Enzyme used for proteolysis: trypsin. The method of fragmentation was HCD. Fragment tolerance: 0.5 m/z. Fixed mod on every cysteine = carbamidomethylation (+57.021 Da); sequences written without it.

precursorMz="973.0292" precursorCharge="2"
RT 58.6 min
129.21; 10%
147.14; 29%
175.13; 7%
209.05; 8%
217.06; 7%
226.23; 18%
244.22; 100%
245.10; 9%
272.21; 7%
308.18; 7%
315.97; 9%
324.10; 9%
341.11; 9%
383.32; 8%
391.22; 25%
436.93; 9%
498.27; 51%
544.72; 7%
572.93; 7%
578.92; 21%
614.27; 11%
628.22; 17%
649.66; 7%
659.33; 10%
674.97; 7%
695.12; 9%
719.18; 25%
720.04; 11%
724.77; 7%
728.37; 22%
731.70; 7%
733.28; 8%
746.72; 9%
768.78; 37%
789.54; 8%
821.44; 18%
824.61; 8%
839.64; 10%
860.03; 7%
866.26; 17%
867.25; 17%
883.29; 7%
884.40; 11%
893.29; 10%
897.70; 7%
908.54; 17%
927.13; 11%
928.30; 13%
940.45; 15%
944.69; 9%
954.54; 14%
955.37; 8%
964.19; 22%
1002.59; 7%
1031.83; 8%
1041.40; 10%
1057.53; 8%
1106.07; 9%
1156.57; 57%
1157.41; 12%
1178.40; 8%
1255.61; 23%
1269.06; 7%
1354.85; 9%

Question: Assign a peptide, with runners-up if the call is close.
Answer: ERVIPPEGYDVVTVFPK
Reliability: 99%

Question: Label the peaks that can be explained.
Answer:
y(1) 147.14
y(2)-H2O 226.23
y(2) 244.22
y(3) 391.22
b(4) 498.27
b(10)^2 578.92
b(13)^2 728.37
y(7) 789.54
b(7) 821.44
y(16)^2 908.54
prec-H2O^2 964.19
b(9) 1041.40
b(10) 1156.57
b(10) isotope 1157.41
b(11) 1255.61

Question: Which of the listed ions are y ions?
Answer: y1, y2, y3, y7 and y16.

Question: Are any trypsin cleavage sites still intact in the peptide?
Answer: No cut occurred after R2, so the count is 1.

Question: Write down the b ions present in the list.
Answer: b4, b7, b9, b10, b11 and b13.